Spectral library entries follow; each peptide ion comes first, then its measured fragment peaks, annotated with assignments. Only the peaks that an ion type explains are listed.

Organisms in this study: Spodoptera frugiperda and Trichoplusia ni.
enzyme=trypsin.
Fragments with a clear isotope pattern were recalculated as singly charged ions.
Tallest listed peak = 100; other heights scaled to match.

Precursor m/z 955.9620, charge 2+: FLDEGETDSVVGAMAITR
120.081 44.4% "immonium F"
233.165 74.4% "a2+"
261.160 15.8% "b2+"
376.188 36.7% "b3+"
460.285 14.4% "y4+"
719.388 100.0% "y7+"
818.450 72.3% "y8+"
917.533 13.1% "y9+"
1004.561 58.2% "y10+"
1119.585 42.9% "y11+"
1220.634 72.8% "y12+"
1406.712 63.0% "y14+"
1650.767 43.1% "y16+"
Estimated confidence: 99%

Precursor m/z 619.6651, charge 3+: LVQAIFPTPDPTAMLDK
120.081 20.3% "immonium F"
130.087 3.5% "y1-NH3+"
147.113 6.5% "y1+"
171.113 8.2% "int(PT-CO)"
185.165 28.3% "a2+"
199.108 17.9% "int(PT)"
213.087 15.3% "int(PD)"
262.140 4.7% "y2+"
299.173 5.9% "int(VQA)"
313.187 9.0% "int(QAI)"
341.224 5.6% "b3+"
388.204 9.4% "y7++"
395.232 4.4% "b4-NH3+"
412.258 20.0% "b4+"
494.244 7.3% "y9++"
525.343 9.3% "b5+"
672.407 5.6% "b6+"
775.408 100.0% "y7+"
890.435 7.6% "y8+"
987.482 62.0% "y9+"
1088.529 5.7% "y10+"
1167.567 8.1% "y11-H2O+"
Estimated confidence: 99%

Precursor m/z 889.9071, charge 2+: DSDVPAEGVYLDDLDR
136.075 1.1% "immonium Y"
141.102 4.4% "int(PA-CO)"
169.097 6.7% "int(PA)"
175.120 5.7% "y1+"
185.056 6.8% "b2-H2O+"
201.123 1.7% "int(LD-CO)"
203.066 3.2% "b2+"
229.119 3.6% "int(LD)"
298.142 6.0% "int(PAE)"
300.083 21.9% "b3-H2O+"
318.093 27.4% "b3+"
355.161 4.6% "int(PAEG)"
403.229 5.9% "y3+"
454.232 1.4% "int(PAEGV)"
457.229 4.8% "int(LDDL)"
518.258 9.2% "y4+"
617.293 1.6% "int(PAEGVY)"
633.287 4.3% "y5+"
722.364 1.1% "y13-H2O++"
746.361 5.9% "y6+"
909.430 23.7% "y7+"
1008.493 1.6% "y8+"
1065.527 23.4% "y9+"
1194.555 10.6% "y10+"
1265.599 15.5% "y11+"
1344.646 1.1% "y12-H2O+"
1362.655 100.0% "y12+"
Estimated confidence: 99%

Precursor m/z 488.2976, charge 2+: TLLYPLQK
129.102 3.2% "y1-H2O+"
130.086 1.6% "y1-NH3+"
136.075 3.5% "immonium Y"
147.113 4.6% "y1+"
187.144 100.0% "a2+"
211.143 3.7% "int(PL)"
215.139 37.9% "b2+"
249.160 2.8% "int(LY-CO)"
257.162 4.3% "y2-H2O+"
258.145 8.6% "y2-NH3+"
261.124 2.2% "int(YP)"
275.172 9.0% "y2+"
277.155 3.0% "int(LY)"
339.205 12.4% "int(PLQ)"
468.287 2.5% "y4-NH3+"
485.309 65.4% "y4+"
648.371 35.1% "y5+"
761.460 42.3% "y6+"
Estimated confidence: 98%